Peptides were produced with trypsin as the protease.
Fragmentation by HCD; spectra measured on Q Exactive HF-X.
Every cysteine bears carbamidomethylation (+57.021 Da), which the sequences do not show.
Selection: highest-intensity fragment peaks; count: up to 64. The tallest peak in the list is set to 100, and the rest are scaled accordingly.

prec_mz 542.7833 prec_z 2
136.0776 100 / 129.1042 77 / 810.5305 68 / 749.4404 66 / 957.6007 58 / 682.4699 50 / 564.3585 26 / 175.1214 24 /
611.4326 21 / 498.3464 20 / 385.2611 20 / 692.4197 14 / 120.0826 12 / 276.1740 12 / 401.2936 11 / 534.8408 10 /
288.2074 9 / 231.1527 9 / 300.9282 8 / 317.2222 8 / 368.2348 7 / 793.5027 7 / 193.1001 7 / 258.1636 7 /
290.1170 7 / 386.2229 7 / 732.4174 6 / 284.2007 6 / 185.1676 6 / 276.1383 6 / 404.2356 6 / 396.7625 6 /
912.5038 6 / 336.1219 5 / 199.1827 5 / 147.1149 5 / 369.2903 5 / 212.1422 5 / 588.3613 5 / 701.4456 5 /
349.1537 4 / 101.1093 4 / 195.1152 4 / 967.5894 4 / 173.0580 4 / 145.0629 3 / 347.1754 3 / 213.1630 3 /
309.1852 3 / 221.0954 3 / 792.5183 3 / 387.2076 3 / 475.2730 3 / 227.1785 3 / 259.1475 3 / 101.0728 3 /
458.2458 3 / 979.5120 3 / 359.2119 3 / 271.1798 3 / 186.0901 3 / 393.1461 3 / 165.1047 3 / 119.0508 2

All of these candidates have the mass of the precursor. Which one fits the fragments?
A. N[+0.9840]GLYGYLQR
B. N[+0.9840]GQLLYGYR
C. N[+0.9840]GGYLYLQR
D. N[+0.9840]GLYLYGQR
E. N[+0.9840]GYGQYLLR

E, which is N[+0.9840]GYGQYLLR. b and y ions that find a matching peak: 3 for A, 3 for B, 5 for C, 3 for D and 10 for E.

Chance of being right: 98%
Assignments:
Imm-Y	136.08
y6	749.44
y4	564.36
y1	175.12
y5	692.42
y3	401.29
y2	288.21
y6-NH3	732.42
y7	912.50
b3	336.12
internal YGQ	349.15
b2	173.06
a2	145.06
Imm-Q	101.07
y2-NH3	271.18
b4	393.15